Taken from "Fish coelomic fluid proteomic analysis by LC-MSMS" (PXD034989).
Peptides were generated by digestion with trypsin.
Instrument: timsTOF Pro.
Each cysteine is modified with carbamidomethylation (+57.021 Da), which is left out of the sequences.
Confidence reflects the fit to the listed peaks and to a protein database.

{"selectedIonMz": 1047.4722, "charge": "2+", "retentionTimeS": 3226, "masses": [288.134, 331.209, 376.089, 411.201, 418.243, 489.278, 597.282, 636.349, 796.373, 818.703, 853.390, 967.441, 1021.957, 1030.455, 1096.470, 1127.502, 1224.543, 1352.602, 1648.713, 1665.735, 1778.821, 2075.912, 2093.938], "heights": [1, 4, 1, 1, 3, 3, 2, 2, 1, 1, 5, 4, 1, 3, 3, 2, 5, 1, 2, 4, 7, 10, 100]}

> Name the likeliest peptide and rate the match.
#1 EWLGQQQQENGCFASVGR - 99%

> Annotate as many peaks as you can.
288.134 a2, 331.209 y3, 411.201 b3-H2O, 418.243 y4, 489.278 y5, 636.349 y6, 796.373 y7, 853.390 y8, 967.441 y9, 1096.470 y10, 1127.502 b9, 1224.543 y11, 1352.602 y12, 1648.713 y15-NH3, 1665.735 y15, 1778.821 y16, 2093.938 precursor

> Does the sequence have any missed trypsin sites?
No missed sites.

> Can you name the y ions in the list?
y3, y4, y5, y6, y7, y8, y9, y10, y11, y12, y15 and y16.

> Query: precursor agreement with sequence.
By calculation the m/z is 1047.4765, which means an error of -4.1 ppm.